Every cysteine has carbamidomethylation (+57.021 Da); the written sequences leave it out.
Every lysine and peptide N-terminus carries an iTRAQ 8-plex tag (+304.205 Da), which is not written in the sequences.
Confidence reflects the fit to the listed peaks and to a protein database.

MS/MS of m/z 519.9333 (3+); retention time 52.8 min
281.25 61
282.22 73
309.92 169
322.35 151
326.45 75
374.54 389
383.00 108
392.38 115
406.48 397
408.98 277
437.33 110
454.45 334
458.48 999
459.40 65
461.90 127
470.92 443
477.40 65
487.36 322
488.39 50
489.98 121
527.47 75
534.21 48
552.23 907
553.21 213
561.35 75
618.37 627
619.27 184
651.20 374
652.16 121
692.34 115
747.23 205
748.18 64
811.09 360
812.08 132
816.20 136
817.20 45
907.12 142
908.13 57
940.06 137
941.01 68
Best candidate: SIIECVDDFR
Est. probability: 99%
Alternatives: none found
PTMs: only the fixed ones
Molecular formula: C60[13C]7H108N17[15N]O22S
Precursor error: -2.0 ppm
Bond coverage: 8 of 9
Protein match: SEC23-interacting protein (Sec23ip, A6IA18)
Location: 460-469
Assignments:
281.25 61 n/a
282.22 73 n/a
309.92 169 n/a
322.35 151 n/a
326.45 75 y5++
374.54 389 n/a
383.00 108 n/a
392.38 115 b1+
406.48 397 y6++
408.98 277 n/a
437.33 110 y3+
454.45 334 b5++
458.48 999 n/a
459.40 65 n/a
461.90 127 n/a
470.92 443 y7++
477.40 65 a2+
487.36 322 n/a
488.39 50 n/a
489.98 121 n/a
527.47 75 y8++
534.21 48 y4-H2O+
552.23 907 y4+
553.21 213 y4+ M+1
561.35 75 b7++
618.37 627 b3+
619.27 184 b3+ M+1
651.20 374 y5+
652.16 121 y5+ M+1
692.34 115 b9++
747.23 205 b4+
748.18 64 b4+ M+1
811.09 360 y6+
812.08 132 y6+ M+1
816.20 136 n/a
817.20 45 n/a
907.12 142 n/a
908.13 57 n/a
940.06 137 y7+
941.01 68 y7+ M+1

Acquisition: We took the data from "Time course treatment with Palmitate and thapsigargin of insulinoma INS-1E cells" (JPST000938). Sample source (organism): Rattus rattus. Sample conditions: material: INS-1E insulinoma cells; strain: INS-1E. Protease used: trypsin. Instrument: LTQ Orbitrap Velos (fragmentation by CID). Expect fragment mass errors of up to 0.5 m/z.